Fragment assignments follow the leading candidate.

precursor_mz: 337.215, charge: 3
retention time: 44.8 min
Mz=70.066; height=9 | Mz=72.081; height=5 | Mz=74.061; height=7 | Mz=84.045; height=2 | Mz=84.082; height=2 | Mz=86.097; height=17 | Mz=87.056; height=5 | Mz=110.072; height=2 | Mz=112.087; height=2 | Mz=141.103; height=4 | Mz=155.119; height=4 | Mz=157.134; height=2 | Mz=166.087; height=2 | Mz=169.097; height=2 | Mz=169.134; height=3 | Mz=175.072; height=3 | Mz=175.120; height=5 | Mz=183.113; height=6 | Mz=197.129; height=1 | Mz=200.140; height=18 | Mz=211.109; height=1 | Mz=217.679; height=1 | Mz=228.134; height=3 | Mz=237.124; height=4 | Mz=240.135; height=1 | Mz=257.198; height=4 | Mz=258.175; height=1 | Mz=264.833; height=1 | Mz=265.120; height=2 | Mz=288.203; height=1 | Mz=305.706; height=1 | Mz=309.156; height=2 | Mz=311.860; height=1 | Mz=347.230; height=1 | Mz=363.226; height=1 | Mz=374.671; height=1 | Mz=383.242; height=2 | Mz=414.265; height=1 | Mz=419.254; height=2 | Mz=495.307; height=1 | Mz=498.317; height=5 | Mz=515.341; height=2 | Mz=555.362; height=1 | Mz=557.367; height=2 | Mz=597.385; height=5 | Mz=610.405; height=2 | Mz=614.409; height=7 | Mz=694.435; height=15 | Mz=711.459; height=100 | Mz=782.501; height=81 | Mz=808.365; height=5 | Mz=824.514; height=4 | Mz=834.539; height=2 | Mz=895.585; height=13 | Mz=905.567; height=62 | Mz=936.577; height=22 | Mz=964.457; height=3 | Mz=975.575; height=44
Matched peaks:
  175.120 y_1
  288.203 y_2
  515.341 y_4
  258.175 y_4++
  614.409 y_5
  711.459 y_6
  782.501 y_7
  895.585 y_8
  228.134 b_2
  498.317 y_4-NH3
  597.385 y_5-NH3
  694.435 y_6-NH3
  383.242 y_7-NH3++
  211.109 b_2-NH3
  87.056 a_1
  200.140 a_2
  141.103 int AP-CO
  169.097 int AP
  169.134 int PV-CO
  197.129 int PV
  70.066 P immonium
  72.081 V immonium
  86.097 L/I immonium
  112.087 R-NH3 immonium
Possible identities:
1. NLAPVARLR (confident, 99%)
Modified residues: none
Chemical formula: C44H80N16O11
Calculated mass: 1008.6192 Da
Bonds covered: 7 of 8
Protein match: Rap guanine nucleotide exchange factor 2 (RAPGEF2, Q9Y4G8)
Location: 815-823
Observed mass: 1008.623 Da

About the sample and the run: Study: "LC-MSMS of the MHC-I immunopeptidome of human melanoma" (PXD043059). The sample comes from Homo sapiens. Sample conditions: extract: MHC class I immunoprecipitated peptides. Digestion protocol: none (no protease). The measurements were made on orbitrap.